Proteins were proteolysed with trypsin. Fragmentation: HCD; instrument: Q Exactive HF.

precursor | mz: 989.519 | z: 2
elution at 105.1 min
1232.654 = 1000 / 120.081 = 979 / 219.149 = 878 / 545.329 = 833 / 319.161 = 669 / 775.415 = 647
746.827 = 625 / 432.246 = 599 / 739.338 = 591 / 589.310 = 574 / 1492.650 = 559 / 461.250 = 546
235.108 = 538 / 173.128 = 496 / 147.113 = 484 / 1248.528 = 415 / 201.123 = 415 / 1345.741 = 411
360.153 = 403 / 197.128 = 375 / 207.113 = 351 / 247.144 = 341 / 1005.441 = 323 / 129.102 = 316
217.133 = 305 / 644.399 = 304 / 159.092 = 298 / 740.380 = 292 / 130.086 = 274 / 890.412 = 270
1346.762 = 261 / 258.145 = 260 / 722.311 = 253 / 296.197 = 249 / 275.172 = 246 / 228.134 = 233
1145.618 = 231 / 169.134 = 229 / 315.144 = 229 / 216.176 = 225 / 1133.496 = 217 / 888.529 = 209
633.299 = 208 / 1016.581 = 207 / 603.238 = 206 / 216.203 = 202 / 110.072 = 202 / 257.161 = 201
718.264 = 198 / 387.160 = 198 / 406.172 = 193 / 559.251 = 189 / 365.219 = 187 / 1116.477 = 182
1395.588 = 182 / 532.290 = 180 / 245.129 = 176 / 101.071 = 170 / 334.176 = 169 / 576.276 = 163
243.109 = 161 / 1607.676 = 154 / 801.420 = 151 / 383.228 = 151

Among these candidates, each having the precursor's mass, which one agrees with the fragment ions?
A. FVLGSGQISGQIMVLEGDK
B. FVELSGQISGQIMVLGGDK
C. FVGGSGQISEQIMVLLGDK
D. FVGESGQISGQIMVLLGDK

(C)
Compare the matched b and y ions: 3 for A, 4 for B, 12 for C and 8 for D.

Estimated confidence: 0.99
Peak labels: 101.071 is immonium Q, 120.081 is immonium F, 129.102 is y1-H2O, 130.086 is y1-NH3, 147.113 is y1, 219.149 is a2, 247.144 is b2, 319.161 is y3, 432.246 is y4, 545.329 is y5, 633.299 is b7, 644.399 is y6, 888.529 is y8, 1016.581 is y9, 1145.618 is y10, 1232.654 is y11, 1345.741 is y12